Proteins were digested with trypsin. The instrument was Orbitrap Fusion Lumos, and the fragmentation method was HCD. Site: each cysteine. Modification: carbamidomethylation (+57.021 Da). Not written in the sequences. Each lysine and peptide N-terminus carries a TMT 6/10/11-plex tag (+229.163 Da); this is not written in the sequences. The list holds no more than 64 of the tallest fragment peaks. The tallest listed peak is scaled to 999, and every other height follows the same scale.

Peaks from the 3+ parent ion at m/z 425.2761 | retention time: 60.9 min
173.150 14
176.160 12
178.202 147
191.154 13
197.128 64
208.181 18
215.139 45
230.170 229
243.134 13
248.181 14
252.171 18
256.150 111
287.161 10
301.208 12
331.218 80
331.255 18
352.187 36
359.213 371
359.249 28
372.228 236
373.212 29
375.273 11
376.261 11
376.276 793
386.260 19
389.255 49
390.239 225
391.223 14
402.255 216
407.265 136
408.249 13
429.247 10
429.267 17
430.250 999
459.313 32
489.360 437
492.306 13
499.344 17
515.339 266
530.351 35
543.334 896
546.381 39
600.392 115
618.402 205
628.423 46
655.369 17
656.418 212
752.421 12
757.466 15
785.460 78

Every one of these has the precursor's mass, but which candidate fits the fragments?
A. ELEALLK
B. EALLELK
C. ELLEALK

B - EALLELK.

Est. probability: 95%
Assignments: 215.14 int. LE-CO, 230.17 tag ion, 243.13 int. LE, 331.22 a1, 359.21 b1, 359.25 y1-NH3, 376.28 y1, 402.26 a2, 430.25 b2, 489.36 y2, 515.34 a3, 543.33 b3, 600.39 y3-H2O, 618.40 y3, 628.42 a4, 656.42 b4, 757.47 a5, 785.46 b5